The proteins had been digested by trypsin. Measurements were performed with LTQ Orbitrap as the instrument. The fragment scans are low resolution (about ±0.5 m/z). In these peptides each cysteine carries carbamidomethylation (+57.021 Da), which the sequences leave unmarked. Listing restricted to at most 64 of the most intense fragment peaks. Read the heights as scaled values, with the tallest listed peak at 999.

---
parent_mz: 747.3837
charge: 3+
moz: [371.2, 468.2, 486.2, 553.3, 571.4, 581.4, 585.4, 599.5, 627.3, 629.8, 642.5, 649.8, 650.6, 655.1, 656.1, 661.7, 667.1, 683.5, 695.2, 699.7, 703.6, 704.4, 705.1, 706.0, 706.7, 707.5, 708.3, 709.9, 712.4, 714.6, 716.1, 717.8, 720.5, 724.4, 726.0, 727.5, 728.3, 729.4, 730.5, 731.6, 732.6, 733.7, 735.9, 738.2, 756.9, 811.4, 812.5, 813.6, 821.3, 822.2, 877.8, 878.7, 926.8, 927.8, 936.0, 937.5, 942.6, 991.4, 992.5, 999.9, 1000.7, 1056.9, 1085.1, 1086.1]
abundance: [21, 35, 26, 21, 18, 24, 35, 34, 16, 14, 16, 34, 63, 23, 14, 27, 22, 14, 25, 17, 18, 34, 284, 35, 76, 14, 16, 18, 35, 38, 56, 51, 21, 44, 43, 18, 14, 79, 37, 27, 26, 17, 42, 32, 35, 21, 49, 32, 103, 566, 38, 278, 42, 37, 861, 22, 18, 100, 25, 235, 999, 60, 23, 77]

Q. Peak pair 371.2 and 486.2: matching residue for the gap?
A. Subtraction gives 115.0, which matches the residue mass of aspartate (D) (115.0).

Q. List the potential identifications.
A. AGIEDIETLENLSLDQHSKK
Confidence in the match: 99%
Could also be: n/a

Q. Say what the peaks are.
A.
936.0	y16++
705.1	y18+++
999.9	y17++
821.3	y14++
991.4	y17-H2O++ or y17-NH3++
468.2	b5-H2O
756.9	y13++
486.2	b5
1085.1	y19++
811.4	b8-H2O
371.2	b4

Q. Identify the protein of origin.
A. PDZ domain-containing protein 8 (Pdzd8, B9EJ80), residues 1089 to 1108.

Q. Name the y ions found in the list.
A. y13, y14, y16, y17, y18 and y19.

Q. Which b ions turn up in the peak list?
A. b4 and b5.

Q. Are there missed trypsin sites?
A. 1, on the C-terminal side of K19.